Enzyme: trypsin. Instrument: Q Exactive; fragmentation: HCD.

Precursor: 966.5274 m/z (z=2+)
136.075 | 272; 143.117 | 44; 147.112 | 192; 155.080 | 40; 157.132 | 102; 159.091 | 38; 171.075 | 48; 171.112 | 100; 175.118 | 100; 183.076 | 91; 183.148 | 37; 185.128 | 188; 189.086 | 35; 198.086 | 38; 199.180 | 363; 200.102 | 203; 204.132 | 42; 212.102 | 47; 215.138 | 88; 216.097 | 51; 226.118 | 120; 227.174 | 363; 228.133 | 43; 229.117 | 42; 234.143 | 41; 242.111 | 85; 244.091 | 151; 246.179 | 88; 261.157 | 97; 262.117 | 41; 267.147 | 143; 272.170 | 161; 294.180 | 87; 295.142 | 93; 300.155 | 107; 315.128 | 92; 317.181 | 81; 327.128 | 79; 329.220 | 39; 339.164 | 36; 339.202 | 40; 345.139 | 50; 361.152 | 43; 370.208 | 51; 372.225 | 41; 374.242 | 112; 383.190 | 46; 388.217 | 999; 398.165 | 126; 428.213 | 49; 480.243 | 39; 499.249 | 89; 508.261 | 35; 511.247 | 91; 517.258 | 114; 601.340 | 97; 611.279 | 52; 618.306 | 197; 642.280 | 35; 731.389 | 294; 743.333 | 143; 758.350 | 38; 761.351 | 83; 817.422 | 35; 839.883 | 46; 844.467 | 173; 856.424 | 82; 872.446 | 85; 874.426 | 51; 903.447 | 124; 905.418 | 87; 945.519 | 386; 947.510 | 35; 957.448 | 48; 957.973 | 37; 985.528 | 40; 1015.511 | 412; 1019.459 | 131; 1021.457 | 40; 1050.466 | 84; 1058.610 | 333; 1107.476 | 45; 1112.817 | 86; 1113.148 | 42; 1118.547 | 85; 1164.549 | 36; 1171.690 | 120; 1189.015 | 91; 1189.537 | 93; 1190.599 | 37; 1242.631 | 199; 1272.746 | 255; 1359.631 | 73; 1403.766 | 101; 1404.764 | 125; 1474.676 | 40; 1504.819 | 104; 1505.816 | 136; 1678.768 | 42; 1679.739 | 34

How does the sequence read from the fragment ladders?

Precursor m/z 966.5274, charge 2+, neutral mass 1931.040 Da.

y series read C-terminus first; origin at water plus a proton (19.018):
y1 147.112: +128.094 = K
y2 234.143: +87.031 = S
y4 388.217: +154.074 = a gap that fits G + P (order open)
y5 517.258: +129.041 = E
y6 618.306: +101.048 = T
y7 731.389: +113.083 = L/I
y8 844.467: +113.078 = L/I
y9 945.519: +101.052 = T
y10 1058.610: +113.091 = L/I
y11 1171.690: +113.080 = L/I
y12 1272.746: +101.056 = T
y14 1504.819: +232.073 = a gap that fits M + T (order open)
From the last y ion to the intact peptide (MH+): 427.23 = a gap, not read here

b series read N-terminus first; origin at a proton (1.007):
b2 185.128: +184.121 = a gap that fits A + L/I (order open)
b3 300.155: +115.027 = D
b4 428.213: +128.058 = Q
b? 761.351: +333.138 = a gap that fits F + W (order open)
b? 874.426: +113.075 = L/I

Reading, N- to C-terminus: [gap 184.121]DQ[gap 232.073]TLLTLLTE[gap 154.074]SK (unresolved stretches are given as masses). I and L are not distinguished.

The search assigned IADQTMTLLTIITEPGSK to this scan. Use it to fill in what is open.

Gap 184.121 -> IA (184.121)
Gap 232.073 -> TM (232.088)
Gap 154.074 -> PG (154.074)
Total: 1931.029 Da calculated, 1931.040 Da from the precursor.

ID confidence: 90%
Explained peaks: 147.11 y1 | 234.14 y2 | 388.22 y4 | 517.26 y5 | 618.31 y6 | 731.39 y7 | 844.47 y8 | 945.52 y9 | 1058.61 y10 | 1171.69 y11 | 1272.75 y12 | 1403.77 y13 | 1504.82 y14 | 185.13 b2 | 300.16 b3 | 428.21 b4 | 761.35 b7 | 874.43 b8 | 370.21 y4-H2O | 499.25 y5-H2O | 511.25 b5-H2O | 642.28 b6-H2O | 743.33 b7-H2O | 856.42 b8-H2O | 157.13 a2 | 155.08 internal PG | 199.18 internal LL-CO | 215.14 internal TL | 216.10 internal DQ-CO | 227.17 internal LL | 242.11 internal PGS | 244.09 internal DQ | 315.13 internal ADQ | 327.13 internal DQT-H2O | 345.14 internal DQT | 361.15 internal QTM | 1404.76 y13 isotope | 1505.82 y14 isotope